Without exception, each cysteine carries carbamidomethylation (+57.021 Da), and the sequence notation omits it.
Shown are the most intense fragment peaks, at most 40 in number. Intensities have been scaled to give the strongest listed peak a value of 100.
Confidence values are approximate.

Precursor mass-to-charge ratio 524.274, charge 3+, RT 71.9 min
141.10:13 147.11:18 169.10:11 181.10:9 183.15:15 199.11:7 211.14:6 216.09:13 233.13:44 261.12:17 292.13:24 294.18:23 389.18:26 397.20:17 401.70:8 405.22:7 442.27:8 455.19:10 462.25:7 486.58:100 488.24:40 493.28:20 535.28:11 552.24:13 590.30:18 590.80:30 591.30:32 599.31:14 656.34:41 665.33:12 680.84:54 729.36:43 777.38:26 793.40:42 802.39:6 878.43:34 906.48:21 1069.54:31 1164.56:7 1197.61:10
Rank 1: LPYQYLHYAQFK (99%)
PTMs: none
Chemical formula: C78H107N17O18
Calculated monoisotopic mass: 1569.7980 Da
Backbone bonds with an ion: 10 of 11
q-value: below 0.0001
Order not fixed by the main ion series: A9-Q10
Peak identities: 486.58 y(11)+++, 680.84 y(10)++, 233.13 int. PY-CO, 729.36 y(11)++, 793.40 y(6), 656.34 y(5), 591.30 y(9)-NH3++ isotope, 1069.54 y(8), 590.80 y(9)-NH3++, 389.18 int. PYQ, 292.13 int. YQ, 294.18 y(2), 906.48 y(7), 493.28 y(4), 147.11 y(1), 261.12 int. PY, 397.20 y(6)++, 183.15 a(2), 599.31 y(9)++, 552.24 int. PYQY, 665.33 b(5), 535.28 y(8)++, 455.19 int. YQY, 1197.61 y(9), 405.22 y(3)-NH3, 802.39 int. PYQYLH, 211.14 b(2)

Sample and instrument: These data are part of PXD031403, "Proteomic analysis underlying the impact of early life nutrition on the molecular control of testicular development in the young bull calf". Sampled organism(s): Bos taurus. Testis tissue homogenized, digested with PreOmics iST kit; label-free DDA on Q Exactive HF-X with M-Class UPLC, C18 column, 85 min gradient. Conditions of this sample: material: testes parenchyma. Cleavage enzyme: trypsin. Fragmentation mode: HCD.